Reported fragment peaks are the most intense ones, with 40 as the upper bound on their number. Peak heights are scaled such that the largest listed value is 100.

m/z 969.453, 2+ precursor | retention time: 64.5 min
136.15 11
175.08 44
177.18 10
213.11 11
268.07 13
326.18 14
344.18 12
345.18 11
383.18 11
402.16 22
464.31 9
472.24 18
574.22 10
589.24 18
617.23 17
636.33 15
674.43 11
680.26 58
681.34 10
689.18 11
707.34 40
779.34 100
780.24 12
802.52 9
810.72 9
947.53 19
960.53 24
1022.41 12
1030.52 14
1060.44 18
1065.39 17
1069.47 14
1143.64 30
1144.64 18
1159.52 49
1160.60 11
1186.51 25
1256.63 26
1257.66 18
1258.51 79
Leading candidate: GFIGPGIDVPAPDMSTGER and a sodium ion in place of a proton (+21.982 Da), position not fixed by the fragments
How sure: 40%
Interpreted peaks:
136.15 11 ?
175.08 44 y1
177.18 10 a2
213.11 11 ?
268.07 13 ?
326.18 14 ?
344.18 12 y3-NH3
345.18 11 ?
383.18 11 ?
402.16 22 ?
464.31 9 ?
472.24 18 b5
574.22 10 ?
589.24 18 ?
617.23 17 ?
636.33 15 ?
674.43 11 ?
680.26 58 y6
681.34 10 y6 M+1
689.18 11 ?
707.34 40 ?
779.34 100 b8
780.24 12 b8 M+1
802.52 9 ?
810.72 9 ?
947.53 19 ?
960.53 24 precursor-H2O^2+
1022.41 12 ?
1030.52 14 ?
1060.44 18 y10
1065.39 17 ?
1069.47 14 ?
1143.64 30 b12
1144.64 18 b12 M+1
1159.52 49 y11
1160.60 11 y11 M+1
1186.51 25 ?
1256.63 26 ?
1257.66 18 ?
1258.51 79 b13

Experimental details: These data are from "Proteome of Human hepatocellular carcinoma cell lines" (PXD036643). This one is from Homo sapiens. Sample details: run type: fraction series; strain: HCCLM3; material: cultured cells; health: hepatocellular carcinoma; medium: DMEM with 10% fetal bovine serum; extract: whole-cell lysate tryptic peptides, high-pH reversed-phase fractionated; fraction: 4. Digestion enzyme: trypsin. Run on Q Exactive HF, fragmented with HCD. Fragment m/z values are accurate only to about 0.5.